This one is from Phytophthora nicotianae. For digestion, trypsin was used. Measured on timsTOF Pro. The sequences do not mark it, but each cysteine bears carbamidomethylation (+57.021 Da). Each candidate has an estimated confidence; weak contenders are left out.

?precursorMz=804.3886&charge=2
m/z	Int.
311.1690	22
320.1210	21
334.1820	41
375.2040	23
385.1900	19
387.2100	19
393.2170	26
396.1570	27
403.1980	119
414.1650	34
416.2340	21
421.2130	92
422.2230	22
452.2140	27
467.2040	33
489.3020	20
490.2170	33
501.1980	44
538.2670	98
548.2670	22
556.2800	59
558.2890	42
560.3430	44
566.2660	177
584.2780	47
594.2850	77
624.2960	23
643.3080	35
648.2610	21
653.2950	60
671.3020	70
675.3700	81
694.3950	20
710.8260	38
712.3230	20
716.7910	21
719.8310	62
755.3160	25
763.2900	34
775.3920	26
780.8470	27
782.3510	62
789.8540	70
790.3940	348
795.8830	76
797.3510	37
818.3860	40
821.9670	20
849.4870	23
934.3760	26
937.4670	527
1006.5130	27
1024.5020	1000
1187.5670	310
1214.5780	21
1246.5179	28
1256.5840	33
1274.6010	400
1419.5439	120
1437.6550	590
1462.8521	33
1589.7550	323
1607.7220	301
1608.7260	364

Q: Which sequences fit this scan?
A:
#1 GIYSYSFDDATGALK - almost certain

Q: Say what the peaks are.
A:
y5: 489.3020
y6: 560.3430
y7: 675.3700
y8: 790.3940
y9: 937.4670
y10: 1024.5020
y11: 1187.5670
y11^2: 594.2850
y12: 1274.6010
y13: 1437.6550
b3: 334.1820
b4: 421.2130
b5: 584.2780
b6: 671.3020
b7: 818.3860
y12-H2O: 1256.5840
y13-NH3^2: 710.8260
b4-H2O: 403.1980
b5-H2O: 566.2660
b6-H2O: 653.2950
a4: 393.2170
a5: 556.2800
a6: 643.3080
precursor-NH3^2: 795.8830
int YSY-H2O: 396.1570
int YSY: 414.1650
int YSYS: 501.1980

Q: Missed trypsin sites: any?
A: None.

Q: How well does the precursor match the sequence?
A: That is an error of +6.9 ppm, since the calculated m/z is 804.3830.

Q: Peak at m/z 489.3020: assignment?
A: Peak at m/z 489.3020, assigned y5: the last 5 residues (TGALK), charge 1+.

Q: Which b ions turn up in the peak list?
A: b3, b4, b5, b6 and b7.